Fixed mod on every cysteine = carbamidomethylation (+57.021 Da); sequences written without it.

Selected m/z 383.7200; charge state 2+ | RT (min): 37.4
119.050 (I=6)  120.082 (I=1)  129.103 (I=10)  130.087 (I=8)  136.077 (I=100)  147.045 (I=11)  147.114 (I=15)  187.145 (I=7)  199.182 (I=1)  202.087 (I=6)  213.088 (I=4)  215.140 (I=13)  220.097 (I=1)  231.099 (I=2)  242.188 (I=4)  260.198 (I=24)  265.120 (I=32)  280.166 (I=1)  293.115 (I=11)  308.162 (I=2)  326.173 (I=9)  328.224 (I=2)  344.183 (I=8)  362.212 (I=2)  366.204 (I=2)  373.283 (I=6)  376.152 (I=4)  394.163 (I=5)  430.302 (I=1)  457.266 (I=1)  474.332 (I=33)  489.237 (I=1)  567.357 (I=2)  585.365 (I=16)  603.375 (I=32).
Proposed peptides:
1. YETLLK, 0.45
2. YETILK, 0.45
Precursor neutral mass: 765.425 Da
Ions assigned under the best match: 147.114 (y1+), 260.198 (y2+), 373.283 (y3+), 474.332 (y4+), 603.375 (y5+), 293.115 (b2+), 394.163 (b3+), 129.103 (y1-H2O+), 130.087 (y1-NH3+), 242.188 (y2-H2O+), 585.365 (y5-H2O+), 376.152 (b3-H2O+), 489.237 (b4-H2O+), 265.120 (a2+), 187.145 (int(TL-CO)), 213.088 (int(ET-H2O)), 215.140 (int(TL)), 231.099 (int(ET)), 326.173 (int(ETL-H2O)), 328.224 (int(TLL)), 344.183 (int(ETL)), 457.266 (int(ETLL)), 136.077 (imm(Y))

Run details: The sample derives from Homo sapiens. Digestion of the proteins employed trypsin. Precursors were fragmented using HCD.